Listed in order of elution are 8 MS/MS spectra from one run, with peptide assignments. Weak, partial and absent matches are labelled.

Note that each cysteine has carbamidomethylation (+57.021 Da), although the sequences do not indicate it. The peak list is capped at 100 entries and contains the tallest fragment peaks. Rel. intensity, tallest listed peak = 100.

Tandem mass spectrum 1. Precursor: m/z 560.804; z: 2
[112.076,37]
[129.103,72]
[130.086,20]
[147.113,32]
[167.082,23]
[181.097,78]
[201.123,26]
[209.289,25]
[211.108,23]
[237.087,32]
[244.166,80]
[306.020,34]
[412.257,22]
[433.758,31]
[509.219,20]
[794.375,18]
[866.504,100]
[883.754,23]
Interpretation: unassigned

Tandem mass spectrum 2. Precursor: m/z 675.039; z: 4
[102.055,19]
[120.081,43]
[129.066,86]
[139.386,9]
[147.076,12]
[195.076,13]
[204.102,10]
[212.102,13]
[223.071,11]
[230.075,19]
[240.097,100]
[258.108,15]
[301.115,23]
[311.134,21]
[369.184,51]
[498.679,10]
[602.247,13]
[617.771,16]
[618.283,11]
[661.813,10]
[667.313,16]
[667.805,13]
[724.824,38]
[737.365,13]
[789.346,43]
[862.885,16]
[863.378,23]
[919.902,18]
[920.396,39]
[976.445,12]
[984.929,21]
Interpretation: EQAGGDATENFEDVGHSTDAREM[+15.9949]SK
Posterior probability: 0.90
Modifications: oxidation on M23
Monoisotopic mass: 2696.1256 Da
Backbone bonds with an ion: 7 of 24
Source protein: Cytochrome b5 (CYB5A, P00167)
Ions assigned: [(240.097, "b2-H2O+"), (129.066, "internal AG"), (369.184, "y6++"), (120.081, "immonium F"), (789.346, "y14++"), (724.824, "y13++"), (301.115, "internal AGGD"), (311.134, "b3-H2O+"), (230.075, "internal GGD"), (102.055, "a1+"), (919.902, "y16++"), (667.313, "y12++"), (862.885, "y15++"), (258.108, "b2+"), (737.365, "y6+")]

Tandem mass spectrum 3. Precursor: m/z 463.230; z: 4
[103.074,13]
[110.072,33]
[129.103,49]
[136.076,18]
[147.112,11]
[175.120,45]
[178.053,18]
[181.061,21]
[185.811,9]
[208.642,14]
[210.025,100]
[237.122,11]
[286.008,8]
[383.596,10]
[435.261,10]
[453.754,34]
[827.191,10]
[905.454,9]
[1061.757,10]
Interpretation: no confident match

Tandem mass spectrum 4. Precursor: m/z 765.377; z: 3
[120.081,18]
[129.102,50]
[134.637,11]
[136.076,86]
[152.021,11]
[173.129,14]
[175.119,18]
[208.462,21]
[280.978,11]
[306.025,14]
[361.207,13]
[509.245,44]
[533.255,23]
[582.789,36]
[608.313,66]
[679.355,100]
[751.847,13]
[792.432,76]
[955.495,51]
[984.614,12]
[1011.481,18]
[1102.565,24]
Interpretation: GSKEEQRDYVFYLAVGNYR
Posterior probability: 0.90
Modifications: none
Monoisotopic mass: 2293.1127 Da
Backbone bonds with an ion: 8 of 18
Source protein: Mitochondrial fission 1 protein (FIS1, Q9Y3D6)
Ions assigned: [(679.355, "y6+"), (136.076, "immonium Y"), (792.432, "y7+"), (608.313, "y5+"), (955.495, "y8+"), (509.245, "y4+"), (1102.565, "y9+"), (175.119, "y1+"), (120.081, "immonium F"), (1011.481, "y16++"), (751.847, "b12++")]

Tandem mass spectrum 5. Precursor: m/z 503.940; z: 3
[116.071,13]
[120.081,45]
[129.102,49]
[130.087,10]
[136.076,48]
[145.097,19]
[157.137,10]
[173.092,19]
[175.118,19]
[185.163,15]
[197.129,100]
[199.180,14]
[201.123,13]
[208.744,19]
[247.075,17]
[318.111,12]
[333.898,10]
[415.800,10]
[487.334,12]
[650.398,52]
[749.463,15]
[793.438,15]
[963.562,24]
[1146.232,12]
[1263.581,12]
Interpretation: unassigned

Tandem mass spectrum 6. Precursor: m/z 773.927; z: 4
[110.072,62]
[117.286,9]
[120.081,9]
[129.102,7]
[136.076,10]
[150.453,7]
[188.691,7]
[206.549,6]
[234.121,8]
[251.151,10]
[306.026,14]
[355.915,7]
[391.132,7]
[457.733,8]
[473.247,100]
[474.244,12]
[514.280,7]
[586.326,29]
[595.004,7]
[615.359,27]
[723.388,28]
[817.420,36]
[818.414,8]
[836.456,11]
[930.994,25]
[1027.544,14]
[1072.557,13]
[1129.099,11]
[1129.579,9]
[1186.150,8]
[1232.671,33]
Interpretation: GRTLEPYPLVIAGEHNIPWLLHLPGSGR
Posterior probability: 0.90
Modifications: none
Monoisotopic mass: 3091.6720 Da
Backbone bonds with an ion: 9 of 27
Source protein: Gamma-glutamylaminecyclotransferase (GGACT, Q9BVM4)
Ions assigned: [(473.247, "y5+"), (110.072, "immonium H"), (817.420, "b7+"), (1232.671, "y11+"), (586.326, "y6+"), (723.388, "y7+"), (930.994, "b17++"), (1027.544, "b9+"), (1072.557, "b19++"), (836.456, "b22+++"), (1129.099, "b20++"), (136.076, "immonium Y"), (457.733, "b8++"), (514.280, "b9++")]

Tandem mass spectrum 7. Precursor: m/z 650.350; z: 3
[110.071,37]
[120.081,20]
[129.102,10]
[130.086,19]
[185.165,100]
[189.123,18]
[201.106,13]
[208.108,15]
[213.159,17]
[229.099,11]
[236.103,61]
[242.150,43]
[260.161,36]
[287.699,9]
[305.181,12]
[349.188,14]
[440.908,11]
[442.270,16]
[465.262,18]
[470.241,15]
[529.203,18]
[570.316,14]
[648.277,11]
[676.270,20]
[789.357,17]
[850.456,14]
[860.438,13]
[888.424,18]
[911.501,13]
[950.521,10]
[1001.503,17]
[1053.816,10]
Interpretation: unidentified

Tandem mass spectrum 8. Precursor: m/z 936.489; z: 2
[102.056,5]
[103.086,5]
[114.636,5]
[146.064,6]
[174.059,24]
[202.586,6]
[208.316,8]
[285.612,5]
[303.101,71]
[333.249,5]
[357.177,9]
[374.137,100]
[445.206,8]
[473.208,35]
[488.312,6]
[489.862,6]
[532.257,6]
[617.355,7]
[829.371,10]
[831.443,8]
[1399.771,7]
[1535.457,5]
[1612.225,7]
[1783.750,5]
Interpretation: [+42.0106]-MEAVPRMPMIWLDLK
Posterior probability: 0.90
Modifications: acetylation on the N-terminus
Monoisotopic mass: 1870.9508 Da
Backbone bonds with an ion: 5 of 14
Source protein: Tyrosine-protein phosphatase non-receptor type 23 (PTPN23, Q9H3S7)
Ions assigned: [(374.137, "b3+"), (303.101, "b2+"), (473.208, "b4+"), (174.059, "b1+"), (1399.771, "y11+"), (488.312, "y4+"), (146.064, "a1+"), (102.056, "immonium E")]

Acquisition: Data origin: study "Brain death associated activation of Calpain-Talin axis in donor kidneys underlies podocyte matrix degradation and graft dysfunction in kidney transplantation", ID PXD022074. The sample was taken from Homo sapiens. Recorded for this sample: run type: fraction series; material: kidney cortex biopsy, pooled; fraction: gel slice 22. The peptides result from digestion with trypsin. The experiment used Q Exactive HF as its mass spectrometer.